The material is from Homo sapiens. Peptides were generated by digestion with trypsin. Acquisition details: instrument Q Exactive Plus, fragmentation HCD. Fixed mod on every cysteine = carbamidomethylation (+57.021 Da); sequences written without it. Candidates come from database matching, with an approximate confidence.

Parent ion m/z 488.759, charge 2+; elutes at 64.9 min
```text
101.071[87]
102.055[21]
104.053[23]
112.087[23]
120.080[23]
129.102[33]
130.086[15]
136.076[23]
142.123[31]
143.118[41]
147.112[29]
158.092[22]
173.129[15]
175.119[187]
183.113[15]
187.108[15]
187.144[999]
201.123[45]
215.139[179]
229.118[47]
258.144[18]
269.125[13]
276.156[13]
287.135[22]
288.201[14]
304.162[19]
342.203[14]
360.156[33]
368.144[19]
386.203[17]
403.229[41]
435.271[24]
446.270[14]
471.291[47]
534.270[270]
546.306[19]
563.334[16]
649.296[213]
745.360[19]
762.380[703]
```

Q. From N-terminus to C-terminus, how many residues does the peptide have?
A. Number of residues: 8.

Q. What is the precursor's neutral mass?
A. First m/z − 1.00728, then × 2: 975.503 Da.

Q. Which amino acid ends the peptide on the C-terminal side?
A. The residue is arginine (R).

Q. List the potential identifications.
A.
- TILDMVER 0.99

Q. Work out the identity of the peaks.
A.
- 102.06: imm. E
- 104.05: imm. M
- 112.09: imm. R-NH3
- 158.09: y1-NH3
- 175.12: y1
- 187.14: a2
- 201.12: int LD-CO
- 215.14: b2
- 229.12: int LD
- 287.14: y2-NH3
- 304.16: y2
- 342.20: int ILD
- 360.16: int LDM
- 386.20: y3-NH3
- 403.23: y3
- 534.27: y4
- 649.30: y5
- 745.36: y6-NH3
- 762.38: y6